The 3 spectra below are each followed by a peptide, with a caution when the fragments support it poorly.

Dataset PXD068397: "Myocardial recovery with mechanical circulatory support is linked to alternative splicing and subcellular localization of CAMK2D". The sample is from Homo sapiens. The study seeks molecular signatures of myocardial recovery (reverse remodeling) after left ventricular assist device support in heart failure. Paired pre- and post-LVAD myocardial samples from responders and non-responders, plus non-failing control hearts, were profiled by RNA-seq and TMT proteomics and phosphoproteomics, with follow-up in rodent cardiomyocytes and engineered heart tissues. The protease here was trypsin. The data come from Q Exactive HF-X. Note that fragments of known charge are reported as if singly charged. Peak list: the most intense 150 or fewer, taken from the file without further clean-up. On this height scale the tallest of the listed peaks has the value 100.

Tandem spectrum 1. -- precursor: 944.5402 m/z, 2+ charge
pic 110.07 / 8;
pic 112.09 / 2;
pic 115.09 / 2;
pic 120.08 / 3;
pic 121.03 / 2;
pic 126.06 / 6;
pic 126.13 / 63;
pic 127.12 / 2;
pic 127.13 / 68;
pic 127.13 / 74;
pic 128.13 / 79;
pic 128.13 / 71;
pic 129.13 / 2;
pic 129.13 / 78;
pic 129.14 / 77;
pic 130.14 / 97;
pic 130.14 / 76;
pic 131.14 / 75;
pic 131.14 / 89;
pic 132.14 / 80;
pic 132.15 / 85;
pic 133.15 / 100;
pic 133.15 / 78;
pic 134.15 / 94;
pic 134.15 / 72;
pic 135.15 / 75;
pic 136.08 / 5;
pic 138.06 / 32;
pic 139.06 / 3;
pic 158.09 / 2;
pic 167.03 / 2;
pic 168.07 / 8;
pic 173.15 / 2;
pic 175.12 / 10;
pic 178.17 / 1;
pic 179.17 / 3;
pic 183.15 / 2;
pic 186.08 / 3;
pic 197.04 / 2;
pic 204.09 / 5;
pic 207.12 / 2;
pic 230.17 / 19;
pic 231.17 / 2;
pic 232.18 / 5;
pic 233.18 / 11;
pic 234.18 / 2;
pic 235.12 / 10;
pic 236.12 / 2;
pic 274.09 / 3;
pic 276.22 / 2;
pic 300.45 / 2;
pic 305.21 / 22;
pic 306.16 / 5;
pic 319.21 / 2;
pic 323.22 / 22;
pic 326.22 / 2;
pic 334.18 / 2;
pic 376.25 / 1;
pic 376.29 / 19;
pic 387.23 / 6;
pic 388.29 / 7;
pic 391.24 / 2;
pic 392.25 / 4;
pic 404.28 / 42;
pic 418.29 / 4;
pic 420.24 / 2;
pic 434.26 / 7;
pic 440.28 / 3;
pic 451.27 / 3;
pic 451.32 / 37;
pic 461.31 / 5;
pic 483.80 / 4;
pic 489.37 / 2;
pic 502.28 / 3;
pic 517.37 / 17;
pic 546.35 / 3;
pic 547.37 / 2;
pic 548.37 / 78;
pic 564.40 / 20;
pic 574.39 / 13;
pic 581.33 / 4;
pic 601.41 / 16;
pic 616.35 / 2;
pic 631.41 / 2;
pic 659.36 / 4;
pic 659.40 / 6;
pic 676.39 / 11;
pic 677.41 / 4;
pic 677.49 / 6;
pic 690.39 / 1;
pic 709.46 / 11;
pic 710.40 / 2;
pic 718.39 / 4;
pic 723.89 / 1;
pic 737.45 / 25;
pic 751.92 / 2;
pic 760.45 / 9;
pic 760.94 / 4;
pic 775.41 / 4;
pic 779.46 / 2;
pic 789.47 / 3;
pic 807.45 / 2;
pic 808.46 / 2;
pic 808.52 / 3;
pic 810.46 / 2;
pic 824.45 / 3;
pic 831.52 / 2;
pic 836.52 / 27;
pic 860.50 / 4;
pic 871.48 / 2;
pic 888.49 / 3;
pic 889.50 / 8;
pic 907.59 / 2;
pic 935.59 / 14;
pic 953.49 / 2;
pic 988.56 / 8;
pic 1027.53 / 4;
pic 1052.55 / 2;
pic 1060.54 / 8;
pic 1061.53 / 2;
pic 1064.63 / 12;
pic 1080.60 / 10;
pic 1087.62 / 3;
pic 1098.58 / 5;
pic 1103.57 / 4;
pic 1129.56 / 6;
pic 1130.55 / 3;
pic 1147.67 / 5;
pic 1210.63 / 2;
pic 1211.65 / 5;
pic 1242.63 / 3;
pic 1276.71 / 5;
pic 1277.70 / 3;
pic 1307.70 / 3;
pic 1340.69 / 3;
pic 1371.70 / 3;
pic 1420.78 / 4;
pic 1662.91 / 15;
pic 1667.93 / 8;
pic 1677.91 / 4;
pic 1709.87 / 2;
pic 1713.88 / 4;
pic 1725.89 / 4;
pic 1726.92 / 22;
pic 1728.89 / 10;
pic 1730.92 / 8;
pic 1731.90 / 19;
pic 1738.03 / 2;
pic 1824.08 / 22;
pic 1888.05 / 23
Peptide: (tmtpro)-VLGYVVEM(ox)Q(deam)PK(tmtpro)
P(correct): 99%
Competing matches: none found
Monoisotopic mass: 1887.0673 Da | Mass error: -0.8 ppm | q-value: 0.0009
Interpreted peaks: 126.13 [tag reporter], 127.12 [tag reporter], 127.13 [tag reporter], 127.13 [tag reporter], 128.13 [tag reporter], 128.13 [tag reporter], 129.13 [tag reporter], 129.13 [tag reporter], 129.14 [tag reporter], 130.14 [tag reporter], 130.14 [tag reporter], 131.14 [tag reporter], 131.14 [tag reporter], 132.14 [tag reporter], 132.15 [tag reporter], 133.15 [tag reporter], 133.15 [tag reporter], 134.15 [tag reporter], 134.15 [tag reporter], 135.15 [tag reporter], 136.08 [imm Y], 305.21 [intact tag], 334.18 [internal LGY], 376.29 [a1], 404.28 [b1], 451.32 [y1], 489.37 [a2], 517.37 [b2], 548.37 [y2], 574.39 [b3], 659.40 [y3-H2O], 677.41 [y3], 709.46 [a4], 737.45 [b4], 760.45 [y4-CH4SO], 808.52 [a5], 824.45 [y4], 836.52 [b5], 889.50 [y5-CH4SO], 935.59 [b6], 953.49 [y5], 1064.63 [b7], 1147.67 [b8-CH4SO], 1276.71 [b9-CH4SO]

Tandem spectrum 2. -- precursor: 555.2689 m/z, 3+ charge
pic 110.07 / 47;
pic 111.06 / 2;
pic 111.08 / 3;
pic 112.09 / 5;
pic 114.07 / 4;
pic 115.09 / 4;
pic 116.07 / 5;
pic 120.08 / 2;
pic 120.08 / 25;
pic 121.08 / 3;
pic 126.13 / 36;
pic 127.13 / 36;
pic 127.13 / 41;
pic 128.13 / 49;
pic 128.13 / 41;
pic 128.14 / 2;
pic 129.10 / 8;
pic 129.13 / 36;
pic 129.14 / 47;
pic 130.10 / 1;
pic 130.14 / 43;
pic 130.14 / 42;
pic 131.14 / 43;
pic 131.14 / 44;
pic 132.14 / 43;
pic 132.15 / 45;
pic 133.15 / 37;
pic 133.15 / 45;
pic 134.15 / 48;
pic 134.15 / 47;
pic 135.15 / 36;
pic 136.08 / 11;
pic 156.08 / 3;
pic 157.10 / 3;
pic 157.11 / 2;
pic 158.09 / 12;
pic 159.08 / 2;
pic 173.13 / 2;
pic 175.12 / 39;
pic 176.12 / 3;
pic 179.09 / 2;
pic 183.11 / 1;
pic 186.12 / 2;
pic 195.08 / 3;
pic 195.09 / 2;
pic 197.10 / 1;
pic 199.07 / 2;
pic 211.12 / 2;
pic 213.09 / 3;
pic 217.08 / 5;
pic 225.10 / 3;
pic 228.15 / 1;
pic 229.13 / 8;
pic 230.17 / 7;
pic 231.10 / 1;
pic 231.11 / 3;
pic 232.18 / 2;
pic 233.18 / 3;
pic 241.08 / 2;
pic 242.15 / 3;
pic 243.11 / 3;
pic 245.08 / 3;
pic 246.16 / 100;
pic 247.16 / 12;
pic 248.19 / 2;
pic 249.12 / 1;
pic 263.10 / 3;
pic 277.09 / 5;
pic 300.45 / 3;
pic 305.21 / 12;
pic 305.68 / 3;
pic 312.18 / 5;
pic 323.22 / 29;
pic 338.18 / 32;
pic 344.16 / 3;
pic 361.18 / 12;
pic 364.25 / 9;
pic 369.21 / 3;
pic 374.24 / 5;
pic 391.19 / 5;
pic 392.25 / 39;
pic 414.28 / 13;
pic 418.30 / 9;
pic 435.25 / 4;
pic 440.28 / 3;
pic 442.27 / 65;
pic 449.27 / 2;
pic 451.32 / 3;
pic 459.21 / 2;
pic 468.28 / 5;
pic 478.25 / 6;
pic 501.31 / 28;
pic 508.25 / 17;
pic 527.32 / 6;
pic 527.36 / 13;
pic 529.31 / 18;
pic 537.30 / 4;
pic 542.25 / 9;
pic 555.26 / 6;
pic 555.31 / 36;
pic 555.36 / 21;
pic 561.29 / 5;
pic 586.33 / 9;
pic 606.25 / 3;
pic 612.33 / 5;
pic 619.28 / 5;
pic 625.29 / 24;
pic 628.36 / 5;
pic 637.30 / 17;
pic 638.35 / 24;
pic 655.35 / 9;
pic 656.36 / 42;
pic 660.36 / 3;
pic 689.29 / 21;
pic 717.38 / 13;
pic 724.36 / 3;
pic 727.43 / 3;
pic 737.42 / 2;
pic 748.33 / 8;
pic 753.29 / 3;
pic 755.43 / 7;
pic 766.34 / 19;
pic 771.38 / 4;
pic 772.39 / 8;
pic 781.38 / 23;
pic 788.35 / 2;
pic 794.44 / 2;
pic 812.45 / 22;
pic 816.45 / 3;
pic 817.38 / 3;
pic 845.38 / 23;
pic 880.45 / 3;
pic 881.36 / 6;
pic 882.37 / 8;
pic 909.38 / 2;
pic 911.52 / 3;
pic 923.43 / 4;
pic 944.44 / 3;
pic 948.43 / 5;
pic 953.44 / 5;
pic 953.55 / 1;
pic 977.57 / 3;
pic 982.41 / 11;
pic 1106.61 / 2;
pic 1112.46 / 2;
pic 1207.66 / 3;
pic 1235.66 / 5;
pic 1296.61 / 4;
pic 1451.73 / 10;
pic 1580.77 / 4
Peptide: (tmtpro)-SYTVGVM(ox)M(diox)MHR
P(correct): 60%
Competing matches: (tmtpro)-SYTVGVM(ox)MM(diox)HR (25%)
Interpreted peaks, taking the likeliest candidate: 110.07 [imm H], 111.08 [imm H iso1], 112.09 [imm R-NH3], 126.13 [tag reporter], 127.13 [tag reporter], 127.13 [tag reporter], 128.13 [tag reporter], 128.13 [tag reporter], 128.14 [tag reporter], 129.13 [tag reporter], 129.14 [tag reporter], 130.14 [tag reporter], 130.14 [tag reporter], 131.14 [tag reporter], 131.14 [tag reporter], 132.14 [tag reporter], 132.15 [tag reporter], 133.15 [tag reporter], 133.15 [tag reporter], 134.15 [tag reporter], 134.15 [tag reporter], 135.15 [tag reporter], 136.08 [imm Y], 157.11 [y1-H2O], 158.09 [y1-NH3], 175.12 [y1], 176.12 [y1 iso1], 305.21 [intact tag], 312.18 [y2], 364.25 [a1], 392.25 [b1], 527.32 [a2], 537.30 [b2-H2O], 606.25 [y4], 628.36 [a3], 638.35 [b3-H2O], 656.36 [b3], 689.29 [y5-CH4SO], 727.43 [a4], 737.42 [b4-H2O], 753.29 [y5], 755.43 [b4], 788.35 [y6-CH4SO], 794.44 [b5-H2O], 812.45 [b5], 845.38 [y7-CH4SO], 909.38 [y7], 911.52 [b6], 944.44 [y8-CH4SO]

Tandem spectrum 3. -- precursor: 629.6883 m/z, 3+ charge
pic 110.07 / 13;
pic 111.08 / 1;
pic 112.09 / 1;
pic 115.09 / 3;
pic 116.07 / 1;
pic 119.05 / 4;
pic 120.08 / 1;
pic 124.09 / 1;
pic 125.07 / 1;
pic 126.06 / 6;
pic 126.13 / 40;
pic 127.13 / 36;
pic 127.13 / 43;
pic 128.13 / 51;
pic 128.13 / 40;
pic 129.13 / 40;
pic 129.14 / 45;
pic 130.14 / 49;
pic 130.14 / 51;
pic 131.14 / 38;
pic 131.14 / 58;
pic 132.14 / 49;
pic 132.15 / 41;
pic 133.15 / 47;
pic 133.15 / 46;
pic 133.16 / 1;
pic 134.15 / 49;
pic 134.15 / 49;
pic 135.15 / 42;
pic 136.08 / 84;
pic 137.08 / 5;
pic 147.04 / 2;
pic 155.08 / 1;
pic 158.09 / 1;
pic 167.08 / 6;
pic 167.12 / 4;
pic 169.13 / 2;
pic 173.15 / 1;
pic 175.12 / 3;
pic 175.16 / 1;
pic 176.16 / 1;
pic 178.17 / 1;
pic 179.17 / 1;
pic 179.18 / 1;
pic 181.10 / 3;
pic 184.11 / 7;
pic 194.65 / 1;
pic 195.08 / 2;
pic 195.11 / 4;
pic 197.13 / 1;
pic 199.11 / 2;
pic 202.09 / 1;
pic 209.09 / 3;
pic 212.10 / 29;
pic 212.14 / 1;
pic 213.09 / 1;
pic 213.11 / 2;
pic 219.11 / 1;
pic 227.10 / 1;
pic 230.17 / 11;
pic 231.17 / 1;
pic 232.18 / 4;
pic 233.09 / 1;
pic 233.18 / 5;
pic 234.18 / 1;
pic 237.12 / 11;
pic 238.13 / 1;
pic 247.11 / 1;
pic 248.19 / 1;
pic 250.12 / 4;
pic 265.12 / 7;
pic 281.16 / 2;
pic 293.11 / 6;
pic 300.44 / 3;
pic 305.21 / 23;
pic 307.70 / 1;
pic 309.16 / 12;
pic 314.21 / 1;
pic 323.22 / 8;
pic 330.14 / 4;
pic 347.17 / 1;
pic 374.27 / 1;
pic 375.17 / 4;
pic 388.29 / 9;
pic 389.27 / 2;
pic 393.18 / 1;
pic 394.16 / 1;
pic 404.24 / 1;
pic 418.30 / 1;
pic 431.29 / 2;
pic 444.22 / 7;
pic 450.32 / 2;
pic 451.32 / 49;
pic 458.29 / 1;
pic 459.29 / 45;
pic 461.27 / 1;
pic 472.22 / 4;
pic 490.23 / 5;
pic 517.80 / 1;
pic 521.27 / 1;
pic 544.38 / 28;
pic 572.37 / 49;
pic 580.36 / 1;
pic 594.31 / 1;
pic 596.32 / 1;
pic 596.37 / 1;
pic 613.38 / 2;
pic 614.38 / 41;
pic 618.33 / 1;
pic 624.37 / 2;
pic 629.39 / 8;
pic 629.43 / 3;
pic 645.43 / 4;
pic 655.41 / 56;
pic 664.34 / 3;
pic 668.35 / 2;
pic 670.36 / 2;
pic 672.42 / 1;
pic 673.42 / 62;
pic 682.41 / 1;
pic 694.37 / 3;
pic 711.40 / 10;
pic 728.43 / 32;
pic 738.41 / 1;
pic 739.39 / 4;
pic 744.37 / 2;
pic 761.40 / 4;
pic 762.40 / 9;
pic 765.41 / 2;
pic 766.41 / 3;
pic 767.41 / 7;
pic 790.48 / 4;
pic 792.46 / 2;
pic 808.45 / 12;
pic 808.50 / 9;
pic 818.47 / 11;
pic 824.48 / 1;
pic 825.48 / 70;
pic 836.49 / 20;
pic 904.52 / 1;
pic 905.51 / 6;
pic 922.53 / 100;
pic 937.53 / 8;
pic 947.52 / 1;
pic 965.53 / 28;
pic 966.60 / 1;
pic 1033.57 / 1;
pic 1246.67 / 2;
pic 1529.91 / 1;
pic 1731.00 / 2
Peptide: (tmtpro)-PGITYEPPNYK(tmtpro)
P(correct): 99%
Competing matches: none found
Monoisotopic mass: 1886.0435 Da | Mass error: -0.2 ppm | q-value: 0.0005
Interpreted peaks: 126.13 [tag reporter], 127.13 [tag reporter], 127.13 [tag reporter], 128.13 [tag reporter], 128.13 [tag reporter], 129.13 [tag reporter], 129.14 [tag reporter], 130.14 [tag reporter], 130.14 [tag reporter], 131.14 [tag reporter], 131.14 [tag reporter], 132.14 [tag reporter], 132.15 [tag reporter], 133.15 [tag reporter], 133.15 [tag reporter], 133.16 [tag reporter], 134.15 [tag reporter], 134.15 [tag reporter], 135.15 [tag reporter], 136.08 [imm Y], 137.08 [imm Y iso1], 167.12 [internal PP-CO], 184.11 [internal PN-CO], 195.11 [internal PP], 199.11 [internal EP-CO], 209.09 [internal EP-H2O], 212.10 [internal PN], 213.11 [internal PN iso1], 227.10 [internal EP], 237.12 [internal TY-CO], 238.13 [internal TY-CO iso1], 247.11 [internal TY-H2O], 265.12 [internal TY], 293.11 [internal YE], 305.21 [intact tag], 307.70 [y2²⁺], 309.16 [internal PPN], 374.27 [a1], 375.17 [internal PNY], 394.16 [internal TYE], 431.29 [a2], 451.32 [y1], 459.29 [b2], 472.22 [internal PPNY], 544.38 [a3], 572.37 [b3], 596.37 [y2-H2O], 614.38 [y2], 645.43 [a4], 655.41 [b4-H2O], 673.42 [b4], 711.40 [y3-NH3], 728.43 [y3], 808.45 [y4-NH3], 818.47 [b5-H2O], 825.48 [y4], 836.49 [b5], 905.51 [y5-NH3], 922.53 [y5], 937.53 [a6], 947.52 [b6-H2O], 965.53 [b6], 1033.57 [y6-H2O]